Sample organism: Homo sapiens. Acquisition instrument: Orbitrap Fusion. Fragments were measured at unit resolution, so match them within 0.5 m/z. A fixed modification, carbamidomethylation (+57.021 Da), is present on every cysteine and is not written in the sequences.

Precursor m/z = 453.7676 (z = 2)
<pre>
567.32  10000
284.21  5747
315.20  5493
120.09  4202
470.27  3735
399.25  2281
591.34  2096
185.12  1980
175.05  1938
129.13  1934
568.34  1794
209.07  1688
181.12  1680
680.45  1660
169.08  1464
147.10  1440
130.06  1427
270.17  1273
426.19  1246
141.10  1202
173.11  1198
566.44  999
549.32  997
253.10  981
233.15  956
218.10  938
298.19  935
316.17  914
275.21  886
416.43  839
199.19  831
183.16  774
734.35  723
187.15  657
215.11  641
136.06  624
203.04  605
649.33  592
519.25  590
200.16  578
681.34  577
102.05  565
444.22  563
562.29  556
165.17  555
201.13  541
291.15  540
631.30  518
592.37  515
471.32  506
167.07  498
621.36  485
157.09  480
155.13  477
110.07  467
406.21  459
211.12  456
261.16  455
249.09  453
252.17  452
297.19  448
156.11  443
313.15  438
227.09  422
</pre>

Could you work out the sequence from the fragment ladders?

From precursor m/z 453.7676 and charge 2+, the neutral mass comes to 905.521 Da.

y series | from C-terminus | start H2O + H+ (19.018):
y? 185.12: +166.10 = an unassigned stretch
y? 298.19: +113.07 = L/I
y? 399.25: +101.06 = T
y? 470.27: +71.02 = A
y? 567.32: +97.05 = P
y? 680.45: +113.13 = L/I
Difference between MH+ and the last y ion: 226.08 = possibly E + P, or L/I + L/I (order not shown)

Reading, N- to C-terminus: [gap 226.08]LPATL[gap 166.10] (unresolved stretches are given as masses). Mass does not tell L from I, so L stands for either.

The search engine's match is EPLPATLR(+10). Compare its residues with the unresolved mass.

Gap 226.08 -> EP (226.095)
Gap 166.10 -> R(+10) (166.109)
Whole peptide: calculated 905.521 Da, measured 905.521.

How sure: 99%
Labelled peaks: 102.05 [a1]; 167.07 [y1-H2O]; 185.12 [y1]; 199.19 [a2]; 209.07 [b2-H2O]; 227.09 [b2]; 284.21 [y5++]; 298.19 [y2]; 399.25 [y3]; 470.27 [y4]; 471.32 [y4 isotope]; 549.32 [y5-H2O]; 567.32 [y5]; 568.34 [y5 isotope]; 591.34 [b6-H2O]; 592.37 [b6-H2O isotope]; 680.45 [y6]; 681.34 [y6 isotope]